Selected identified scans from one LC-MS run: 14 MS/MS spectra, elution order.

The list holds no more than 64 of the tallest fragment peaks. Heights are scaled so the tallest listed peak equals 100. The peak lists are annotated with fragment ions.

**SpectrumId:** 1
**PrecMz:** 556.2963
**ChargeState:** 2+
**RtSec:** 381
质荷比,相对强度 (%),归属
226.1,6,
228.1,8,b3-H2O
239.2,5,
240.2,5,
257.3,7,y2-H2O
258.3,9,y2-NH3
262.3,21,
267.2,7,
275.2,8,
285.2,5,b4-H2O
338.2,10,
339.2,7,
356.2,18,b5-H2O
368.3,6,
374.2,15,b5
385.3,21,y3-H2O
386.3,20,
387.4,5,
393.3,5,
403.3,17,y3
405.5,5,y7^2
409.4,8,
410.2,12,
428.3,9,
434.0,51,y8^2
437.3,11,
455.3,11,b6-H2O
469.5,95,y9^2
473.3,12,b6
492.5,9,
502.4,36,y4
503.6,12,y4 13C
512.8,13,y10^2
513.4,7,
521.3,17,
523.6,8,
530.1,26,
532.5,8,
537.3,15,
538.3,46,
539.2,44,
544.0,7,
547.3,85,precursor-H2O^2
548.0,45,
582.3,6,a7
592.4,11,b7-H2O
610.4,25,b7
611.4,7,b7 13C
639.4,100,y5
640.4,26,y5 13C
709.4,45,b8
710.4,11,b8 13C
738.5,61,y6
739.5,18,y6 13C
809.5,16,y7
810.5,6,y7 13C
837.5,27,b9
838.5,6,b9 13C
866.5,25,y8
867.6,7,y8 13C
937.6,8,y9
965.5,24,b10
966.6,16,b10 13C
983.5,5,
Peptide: SSAGAVHVQQK, probability 99%

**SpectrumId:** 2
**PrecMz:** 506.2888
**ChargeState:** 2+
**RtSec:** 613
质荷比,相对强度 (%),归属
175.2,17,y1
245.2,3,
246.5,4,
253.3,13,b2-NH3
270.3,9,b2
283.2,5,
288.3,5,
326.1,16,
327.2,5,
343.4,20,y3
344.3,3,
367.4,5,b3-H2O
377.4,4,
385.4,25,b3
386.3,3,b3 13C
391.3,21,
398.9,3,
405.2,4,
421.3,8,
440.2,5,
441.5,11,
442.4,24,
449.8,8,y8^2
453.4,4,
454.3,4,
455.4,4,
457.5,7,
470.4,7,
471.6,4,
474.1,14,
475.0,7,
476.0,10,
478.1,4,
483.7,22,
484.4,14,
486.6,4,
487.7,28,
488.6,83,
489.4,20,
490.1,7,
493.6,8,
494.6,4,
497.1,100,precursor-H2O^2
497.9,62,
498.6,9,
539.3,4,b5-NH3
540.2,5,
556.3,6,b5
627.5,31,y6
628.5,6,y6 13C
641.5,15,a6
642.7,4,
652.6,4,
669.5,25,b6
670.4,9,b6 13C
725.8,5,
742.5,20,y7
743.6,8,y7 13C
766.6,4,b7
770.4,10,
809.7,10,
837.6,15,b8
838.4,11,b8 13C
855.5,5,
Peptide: LRDNGIPAR, probability 99%

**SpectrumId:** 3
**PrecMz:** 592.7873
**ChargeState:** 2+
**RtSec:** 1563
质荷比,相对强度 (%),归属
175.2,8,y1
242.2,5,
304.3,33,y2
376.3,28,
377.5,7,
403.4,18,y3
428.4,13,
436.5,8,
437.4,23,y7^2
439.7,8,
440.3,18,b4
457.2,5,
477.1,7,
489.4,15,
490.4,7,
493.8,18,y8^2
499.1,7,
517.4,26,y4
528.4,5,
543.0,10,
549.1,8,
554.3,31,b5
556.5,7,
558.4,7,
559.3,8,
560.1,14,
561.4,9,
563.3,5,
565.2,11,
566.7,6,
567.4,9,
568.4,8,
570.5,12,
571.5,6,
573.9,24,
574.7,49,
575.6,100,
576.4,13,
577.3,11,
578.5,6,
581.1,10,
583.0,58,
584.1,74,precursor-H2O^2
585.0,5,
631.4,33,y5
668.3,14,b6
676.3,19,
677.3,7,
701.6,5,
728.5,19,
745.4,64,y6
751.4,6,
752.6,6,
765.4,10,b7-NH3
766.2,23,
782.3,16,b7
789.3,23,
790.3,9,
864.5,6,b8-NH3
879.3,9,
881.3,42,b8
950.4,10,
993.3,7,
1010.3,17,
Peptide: [-17.0265]-QSLQNNNVER, probability 99%

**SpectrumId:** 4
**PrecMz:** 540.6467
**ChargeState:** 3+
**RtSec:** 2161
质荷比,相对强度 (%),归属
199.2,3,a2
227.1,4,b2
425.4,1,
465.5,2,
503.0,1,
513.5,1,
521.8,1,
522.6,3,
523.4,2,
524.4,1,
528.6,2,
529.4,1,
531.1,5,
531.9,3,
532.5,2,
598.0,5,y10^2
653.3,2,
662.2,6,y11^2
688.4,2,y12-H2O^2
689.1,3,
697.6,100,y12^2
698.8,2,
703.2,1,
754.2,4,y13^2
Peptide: LIAQSQQVQNHLLK, probability 90%

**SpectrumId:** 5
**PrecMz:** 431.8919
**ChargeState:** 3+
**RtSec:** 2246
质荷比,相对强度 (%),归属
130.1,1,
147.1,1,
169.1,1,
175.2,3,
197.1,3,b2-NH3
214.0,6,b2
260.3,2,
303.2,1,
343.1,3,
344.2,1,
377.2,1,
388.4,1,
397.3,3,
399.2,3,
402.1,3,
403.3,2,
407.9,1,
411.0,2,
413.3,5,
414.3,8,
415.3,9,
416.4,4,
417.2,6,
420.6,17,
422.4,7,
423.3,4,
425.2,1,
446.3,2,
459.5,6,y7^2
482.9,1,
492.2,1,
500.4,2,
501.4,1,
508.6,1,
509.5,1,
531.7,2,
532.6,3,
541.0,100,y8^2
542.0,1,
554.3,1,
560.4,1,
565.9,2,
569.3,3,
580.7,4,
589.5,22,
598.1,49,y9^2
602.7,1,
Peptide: VNYDKNNWLK, probability 99%

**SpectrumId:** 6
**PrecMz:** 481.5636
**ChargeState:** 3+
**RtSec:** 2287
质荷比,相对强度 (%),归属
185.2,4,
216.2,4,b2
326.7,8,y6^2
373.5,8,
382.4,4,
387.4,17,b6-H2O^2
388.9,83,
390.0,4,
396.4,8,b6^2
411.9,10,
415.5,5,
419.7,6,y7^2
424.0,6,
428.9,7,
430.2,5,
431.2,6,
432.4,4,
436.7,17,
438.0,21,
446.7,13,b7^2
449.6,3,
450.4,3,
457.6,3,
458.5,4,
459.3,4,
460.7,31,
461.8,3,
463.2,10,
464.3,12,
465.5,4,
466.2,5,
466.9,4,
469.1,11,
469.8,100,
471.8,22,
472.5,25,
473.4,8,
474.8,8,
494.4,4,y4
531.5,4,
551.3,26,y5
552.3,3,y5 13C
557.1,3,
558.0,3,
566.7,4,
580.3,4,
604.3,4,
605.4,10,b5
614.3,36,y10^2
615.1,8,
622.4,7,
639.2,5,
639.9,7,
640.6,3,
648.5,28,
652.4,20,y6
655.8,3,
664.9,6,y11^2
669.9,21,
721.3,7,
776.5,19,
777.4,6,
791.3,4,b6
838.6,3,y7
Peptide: NTNKFWTGMSEK, probability 99%

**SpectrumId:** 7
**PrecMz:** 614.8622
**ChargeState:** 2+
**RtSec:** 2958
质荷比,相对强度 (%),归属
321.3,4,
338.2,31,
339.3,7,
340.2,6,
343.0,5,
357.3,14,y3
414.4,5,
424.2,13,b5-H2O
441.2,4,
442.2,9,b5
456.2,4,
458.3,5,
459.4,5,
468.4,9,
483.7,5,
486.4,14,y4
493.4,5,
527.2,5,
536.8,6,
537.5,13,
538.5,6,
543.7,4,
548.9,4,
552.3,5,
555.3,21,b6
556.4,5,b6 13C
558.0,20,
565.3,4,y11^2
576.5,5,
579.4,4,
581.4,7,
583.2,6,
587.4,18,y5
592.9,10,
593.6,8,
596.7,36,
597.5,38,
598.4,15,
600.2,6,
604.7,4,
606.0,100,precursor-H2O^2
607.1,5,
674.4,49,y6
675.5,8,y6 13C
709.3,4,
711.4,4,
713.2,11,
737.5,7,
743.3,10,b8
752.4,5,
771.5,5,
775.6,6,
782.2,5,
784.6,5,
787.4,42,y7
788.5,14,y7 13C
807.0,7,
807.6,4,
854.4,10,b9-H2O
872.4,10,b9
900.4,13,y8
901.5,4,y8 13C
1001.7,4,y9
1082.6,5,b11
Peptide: VGATLLSTEPLK, probability 99%

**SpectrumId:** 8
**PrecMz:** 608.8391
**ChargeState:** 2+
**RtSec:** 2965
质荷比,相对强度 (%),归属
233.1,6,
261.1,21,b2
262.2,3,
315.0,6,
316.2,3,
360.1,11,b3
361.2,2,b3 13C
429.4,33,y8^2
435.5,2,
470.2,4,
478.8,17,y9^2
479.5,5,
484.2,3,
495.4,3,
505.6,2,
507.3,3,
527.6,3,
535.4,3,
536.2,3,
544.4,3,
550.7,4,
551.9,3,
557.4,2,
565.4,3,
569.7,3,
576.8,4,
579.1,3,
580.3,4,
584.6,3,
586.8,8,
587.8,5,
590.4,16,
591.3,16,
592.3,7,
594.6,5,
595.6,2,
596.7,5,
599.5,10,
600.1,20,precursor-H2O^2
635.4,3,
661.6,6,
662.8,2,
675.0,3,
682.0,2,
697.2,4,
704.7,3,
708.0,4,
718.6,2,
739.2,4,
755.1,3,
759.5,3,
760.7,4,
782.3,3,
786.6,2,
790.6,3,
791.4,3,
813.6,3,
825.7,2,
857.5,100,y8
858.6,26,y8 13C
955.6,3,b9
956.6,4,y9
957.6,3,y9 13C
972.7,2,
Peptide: LFVPVGNVESR, probability 99%

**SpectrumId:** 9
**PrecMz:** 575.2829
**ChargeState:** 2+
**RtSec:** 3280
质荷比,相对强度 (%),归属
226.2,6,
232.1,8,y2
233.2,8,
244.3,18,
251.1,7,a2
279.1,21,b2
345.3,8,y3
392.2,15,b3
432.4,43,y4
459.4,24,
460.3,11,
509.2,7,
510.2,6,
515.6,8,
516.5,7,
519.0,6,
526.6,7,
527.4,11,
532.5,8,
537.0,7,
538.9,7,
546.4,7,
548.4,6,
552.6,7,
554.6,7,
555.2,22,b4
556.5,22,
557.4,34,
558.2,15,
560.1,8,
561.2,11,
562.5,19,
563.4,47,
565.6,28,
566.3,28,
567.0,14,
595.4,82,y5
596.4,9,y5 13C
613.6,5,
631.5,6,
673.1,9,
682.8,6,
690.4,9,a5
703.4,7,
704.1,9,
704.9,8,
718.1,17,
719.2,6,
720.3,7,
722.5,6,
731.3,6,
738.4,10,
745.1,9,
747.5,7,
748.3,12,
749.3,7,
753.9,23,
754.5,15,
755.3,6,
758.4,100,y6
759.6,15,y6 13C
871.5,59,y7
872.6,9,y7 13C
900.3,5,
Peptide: YDIYYSLGR, probability 99%

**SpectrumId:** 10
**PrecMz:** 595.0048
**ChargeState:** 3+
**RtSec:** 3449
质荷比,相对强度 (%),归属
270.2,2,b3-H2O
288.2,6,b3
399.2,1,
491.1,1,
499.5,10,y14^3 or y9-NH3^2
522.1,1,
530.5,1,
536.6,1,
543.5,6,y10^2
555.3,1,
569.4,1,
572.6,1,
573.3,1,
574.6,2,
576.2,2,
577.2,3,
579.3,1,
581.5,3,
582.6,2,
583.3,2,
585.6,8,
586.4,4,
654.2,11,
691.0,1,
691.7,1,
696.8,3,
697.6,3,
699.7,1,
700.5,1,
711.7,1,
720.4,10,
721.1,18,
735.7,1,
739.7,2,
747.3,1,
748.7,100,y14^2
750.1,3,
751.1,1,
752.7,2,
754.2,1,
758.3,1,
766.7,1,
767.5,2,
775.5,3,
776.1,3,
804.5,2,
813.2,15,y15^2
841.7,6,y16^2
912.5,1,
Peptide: TGEPTLVATLSDPVKVR, probability 90%

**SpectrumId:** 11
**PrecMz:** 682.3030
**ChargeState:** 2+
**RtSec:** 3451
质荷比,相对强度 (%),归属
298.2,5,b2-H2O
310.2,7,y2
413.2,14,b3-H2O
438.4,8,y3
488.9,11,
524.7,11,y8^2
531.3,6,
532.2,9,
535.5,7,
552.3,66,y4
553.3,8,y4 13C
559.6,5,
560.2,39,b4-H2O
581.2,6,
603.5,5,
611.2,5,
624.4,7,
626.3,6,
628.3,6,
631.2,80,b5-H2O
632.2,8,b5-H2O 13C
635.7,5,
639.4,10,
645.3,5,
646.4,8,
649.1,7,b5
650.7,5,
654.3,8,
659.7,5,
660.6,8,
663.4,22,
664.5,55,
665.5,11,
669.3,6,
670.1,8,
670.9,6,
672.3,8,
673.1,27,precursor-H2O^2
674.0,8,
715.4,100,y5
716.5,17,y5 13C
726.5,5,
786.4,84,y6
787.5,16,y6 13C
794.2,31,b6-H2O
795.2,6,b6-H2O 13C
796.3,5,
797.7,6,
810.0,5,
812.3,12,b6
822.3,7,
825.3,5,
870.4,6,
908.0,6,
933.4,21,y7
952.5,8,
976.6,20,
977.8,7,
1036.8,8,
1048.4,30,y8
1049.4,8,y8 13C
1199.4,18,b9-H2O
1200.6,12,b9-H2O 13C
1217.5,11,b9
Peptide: EWDFAYNQYK, probability 99%

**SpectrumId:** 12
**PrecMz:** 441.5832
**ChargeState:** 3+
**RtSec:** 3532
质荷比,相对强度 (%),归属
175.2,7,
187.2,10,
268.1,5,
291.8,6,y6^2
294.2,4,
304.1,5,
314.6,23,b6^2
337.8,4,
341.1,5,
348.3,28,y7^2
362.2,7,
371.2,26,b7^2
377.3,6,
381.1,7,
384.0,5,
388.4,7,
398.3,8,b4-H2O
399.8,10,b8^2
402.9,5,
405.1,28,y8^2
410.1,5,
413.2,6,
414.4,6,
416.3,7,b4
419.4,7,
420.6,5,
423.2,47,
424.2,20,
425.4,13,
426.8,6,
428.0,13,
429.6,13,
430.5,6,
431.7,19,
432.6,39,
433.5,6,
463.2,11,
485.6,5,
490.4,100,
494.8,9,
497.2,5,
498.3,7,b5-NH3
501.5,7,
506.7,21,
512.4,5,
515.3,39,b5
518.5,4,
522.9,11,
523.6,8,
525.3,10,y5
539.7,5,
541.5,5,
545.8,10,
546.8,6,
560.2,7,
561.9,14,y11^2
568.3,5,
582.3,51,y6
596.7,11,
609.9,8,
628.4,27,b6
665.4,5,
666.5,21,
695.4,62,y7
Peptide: SLTNVILGGYGTK, probability 99%

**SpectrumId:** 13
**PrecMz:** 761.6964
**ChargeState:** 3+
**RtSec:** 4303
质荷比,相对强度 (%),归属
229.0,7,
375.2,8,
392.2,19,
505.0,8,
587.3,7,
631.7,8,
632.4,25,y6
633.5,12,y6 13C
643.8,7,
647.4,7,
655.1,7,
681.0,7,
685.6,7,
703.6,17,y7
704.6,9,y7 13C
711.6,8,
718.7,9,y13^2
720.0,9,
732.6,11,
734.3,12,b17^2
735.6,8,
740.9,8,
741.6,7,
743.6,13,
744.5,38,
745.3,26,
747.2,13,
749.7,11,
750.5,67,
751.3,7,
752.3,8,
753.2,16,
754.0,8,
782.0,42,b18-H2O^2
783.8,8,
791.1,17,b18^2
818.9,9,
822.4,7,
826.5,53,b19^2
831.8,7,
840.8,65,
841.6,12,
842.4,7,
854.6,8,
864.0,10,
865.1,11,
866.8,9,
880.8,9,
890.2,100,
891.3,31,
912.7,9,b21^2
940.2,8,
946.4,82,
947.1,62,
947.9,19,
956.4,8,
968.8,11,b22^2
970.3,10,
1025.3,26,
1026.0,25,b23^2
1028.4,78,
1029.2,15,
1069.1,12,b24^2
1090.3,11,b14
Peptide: GGSGGGAGGSSDDQLYTIAGDIISK, probability 90%

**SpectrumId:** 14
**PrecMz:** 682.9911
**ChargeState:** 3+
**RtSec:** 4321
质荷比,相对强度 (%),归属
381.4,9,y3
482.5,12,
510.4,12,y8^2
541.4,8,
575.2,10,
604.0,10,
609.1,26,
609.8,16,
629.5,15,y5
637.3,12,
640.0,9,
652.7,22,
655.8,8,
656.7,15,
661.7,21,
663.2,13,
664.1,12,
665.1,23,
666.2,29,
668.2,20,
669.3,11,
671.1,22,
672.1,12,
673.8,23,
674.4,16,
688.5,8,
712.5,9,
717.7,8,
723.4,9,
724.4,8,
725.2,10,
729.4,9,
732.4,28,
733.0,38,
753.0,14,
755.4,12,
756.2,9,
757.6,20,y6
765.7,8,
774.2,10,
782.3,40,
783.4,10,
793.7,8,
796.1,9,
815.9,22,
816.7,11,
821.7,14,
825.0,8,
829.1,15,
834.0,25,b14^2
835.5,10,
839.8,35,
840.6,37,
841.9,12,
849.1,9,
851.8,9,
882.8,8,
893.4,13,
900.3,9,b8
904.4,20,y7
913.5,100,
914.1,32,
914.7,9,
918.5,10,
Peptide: QVVNDWSAQDFQFTSFK, probability 90%

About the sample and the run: Material from Magallana gigas was analysed. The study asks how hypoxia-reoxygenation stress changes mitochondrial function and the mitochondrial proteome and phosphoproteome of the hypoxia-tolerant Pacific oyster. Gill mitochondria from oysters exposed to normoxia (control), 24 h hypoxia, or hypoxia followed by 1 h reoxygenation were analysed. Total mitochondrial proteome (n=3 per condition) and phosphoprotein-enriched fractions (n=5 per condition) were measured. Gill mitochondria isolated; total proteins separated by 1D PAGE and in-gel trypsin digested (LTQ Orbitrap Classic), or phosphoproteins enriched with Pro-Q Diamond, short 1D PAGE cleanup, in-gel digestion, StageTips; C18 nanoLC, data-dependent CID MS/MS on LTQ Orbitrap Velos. Experimental condition: material: gill mitochondria. The protease used was trypsin. How were the ions fragmented? By CID. Expect fragment mass errors of up to 0.5 m/z.